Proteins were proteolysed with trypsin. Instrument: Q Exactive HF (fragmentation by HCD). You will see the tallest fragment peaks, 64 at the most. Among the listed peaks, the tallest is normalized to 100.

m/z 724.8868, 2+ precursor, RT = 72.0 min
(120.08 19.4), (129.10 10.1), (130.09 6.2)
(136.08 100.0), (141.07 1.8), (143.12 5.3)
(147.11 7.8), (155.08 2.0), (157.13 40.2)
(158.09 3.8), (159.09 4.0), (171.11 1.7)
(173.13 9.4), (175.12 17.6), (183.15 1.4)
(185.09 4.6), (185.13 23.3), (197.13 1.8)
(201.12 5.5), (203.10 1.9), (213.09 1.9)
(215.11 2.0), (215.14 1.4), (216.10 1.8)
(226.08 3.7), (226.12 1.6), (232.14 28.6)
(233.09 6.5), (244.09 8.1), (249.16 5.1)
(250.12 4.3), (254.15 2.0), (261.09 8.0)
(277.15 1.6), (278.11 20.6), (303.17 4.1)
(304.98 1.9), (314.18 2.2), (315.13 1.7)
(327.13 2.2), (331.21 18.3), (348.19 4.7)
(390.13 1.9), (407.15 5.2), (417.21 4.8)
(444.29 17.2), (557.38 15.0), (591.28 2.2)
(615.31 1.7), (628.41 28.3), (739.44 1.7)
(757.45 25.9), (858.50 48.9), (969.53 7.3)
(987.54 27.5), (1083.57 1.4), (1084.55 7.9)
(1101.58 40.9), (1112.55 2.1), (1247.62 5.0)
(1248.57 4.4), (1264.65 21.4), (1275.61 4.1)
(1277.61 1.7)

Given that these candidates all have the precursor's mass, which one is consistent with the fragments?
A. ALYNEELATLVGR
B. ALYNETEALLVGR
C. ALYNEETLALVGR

B
Totals of matched b and y ions: 11 for A, 14 for B and 12 for C.

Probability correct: 99%
Annotated peaks:
175.12	y1
232.14	y2
331.21	y3
444.29	y4
557.38	y5
628.41	y6
757.45	y7
858.50	y8
987.54	y9
1101.58	y10
1264.65	y11
185.13	b2
348.19	b3
591.28	b5
158.09	y1-NH3
215.11	y2-NH3
739.44	y7-H2O
969.53	y9-H2O
1083.57	y10-H2O
1084.55	y10-NH3
1247.62	y11-NH3
157.13	a2
216.10	NE-CO internal
226.08	NE-H2O internal
244.09	NE internal
249.16	LY-CO internal
250.12	YN-CO internal
277.15	LY internal
278.11	YN internal
407.15	YNE internal
136.08	imm. Y